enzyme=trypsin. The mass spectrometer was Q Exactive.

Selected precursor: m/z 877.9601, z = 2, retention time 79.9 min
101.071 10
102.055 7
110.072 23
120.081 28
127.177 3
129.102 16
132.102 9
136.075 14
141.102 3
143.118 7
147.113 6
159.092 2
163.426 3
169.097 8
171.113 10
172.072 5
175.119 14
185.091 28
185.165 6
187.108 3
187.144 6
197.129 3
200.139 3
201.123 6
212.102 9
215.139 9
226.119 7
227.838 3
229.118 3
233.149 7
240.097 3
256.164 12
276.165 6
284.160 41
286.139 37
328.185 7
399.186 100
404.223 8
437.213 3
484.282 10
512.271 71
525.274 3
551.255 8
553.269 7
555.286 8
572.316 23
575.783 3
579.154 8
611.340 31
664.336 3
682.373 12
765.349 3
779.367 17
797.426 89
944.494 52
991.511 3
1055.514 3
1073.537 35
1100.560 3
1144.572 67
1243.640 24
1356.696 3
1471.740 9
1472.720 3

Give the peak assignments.
101.071: imm. Q | 102.055: imm. E | 120.081: imm. F | 141.102: internal PA-28 | 143.118: internal AV-28 | 169.097: internal PA | 171.113: internal AV | 175.119: y1 | 185.091: b2 | 201.123: internal DL-28 | 226.119: internal PQ | 229.118: internal DL | 256.164: a3 | 276.165: y2 | 284.160: b3 | 286.139: internal AVD | 328.185: internal VDL | 399.186: b4 | 404.223: y4 | 512.271: b5 | 555.286: y6-17 | 572.316: y6 | 611.340: b6 | 682.373: b7 | 797.426: y8 | 944.494: y9 | 1055.514: y10-18 | 1073.537: y10 | 1144.572: y11 | 1243.640: y12 | 1471.740: y14

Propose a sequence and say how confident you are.
(ac)-AAVDLVAEFPQPAGATR (very strong)